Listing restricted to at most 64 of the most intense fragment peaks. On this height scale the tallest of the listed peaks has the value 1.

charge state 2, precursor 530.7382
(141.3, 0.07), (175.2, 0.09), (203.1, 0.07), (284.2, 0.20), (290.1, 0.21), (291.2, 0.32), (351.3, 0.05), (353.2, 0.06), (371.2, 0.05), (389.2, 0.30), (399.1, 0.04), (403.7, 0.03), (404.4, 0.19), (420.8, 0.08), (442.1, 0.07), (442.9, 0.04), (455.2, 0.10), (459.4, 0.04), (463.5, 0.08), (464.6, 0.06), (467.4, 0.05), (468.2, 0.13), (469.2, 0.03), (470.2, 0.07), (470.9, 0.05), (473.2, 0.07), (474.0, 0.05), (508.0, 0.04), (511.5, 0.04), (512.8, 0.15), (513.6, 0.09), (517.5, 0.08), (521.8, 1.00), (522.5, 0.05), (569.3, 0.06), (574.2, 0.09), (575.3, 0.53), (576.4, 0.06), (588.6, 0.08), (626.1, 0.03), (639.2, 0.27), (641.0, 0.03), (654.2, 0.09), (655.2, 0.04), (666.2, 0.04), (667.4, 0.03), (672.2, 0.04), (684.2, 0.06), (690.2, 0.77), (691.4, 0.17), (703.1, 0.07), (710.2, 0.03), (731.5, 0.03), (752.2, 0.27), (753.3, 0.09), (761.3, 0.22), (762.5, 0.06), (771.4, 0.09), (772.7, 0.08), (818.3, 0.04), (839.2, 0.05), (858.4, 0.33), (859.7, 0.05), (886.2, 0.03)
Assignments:
y1 +R	175.2
y2 +D	290.1
y3 +V	389.2
y4 +W	575.3
y5 +D	690.2
y6 +A	761.3
y7 +P	858.4
y8²⁺ +S	473.2
b2 +DS	203.1
b6	672.2
b7 +V	771.4
b4-H2O	353.2
b5-H2O	468.2
b6-H2O	654.2
p-H2O²⁺	521.8
b5-H2O M+1	469.2
y4 M+1	576.4
b6-H2O M+1	655.2
y5 M+1	691.4
y6 M+1	762.5
Rank 1: DSPADWVDR
Est. probability: 99%
Other contenders: -
Modified residues: none
Elemental formula: C45H65N13O17
Precursor mass error: -0.3 ppm
Bond coverage: 8 of 8
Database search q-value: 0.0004
Observed mass: 1059.462 Da
Order not shown by the fragments: none

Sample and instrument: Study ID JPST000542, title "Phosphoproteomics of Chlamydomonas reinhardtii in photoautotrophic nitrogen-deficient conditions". Conditions of this sample: organism: Chlamydomonas reinhardtii; material: cells; medium: photoautotrophic, nitrogen-deficient, air with 5% CO2. Protein cleavage by trypsin. MS used: LTQ Orbitrap. Fragment masses are of low resolution, good to about 0.5 m/z.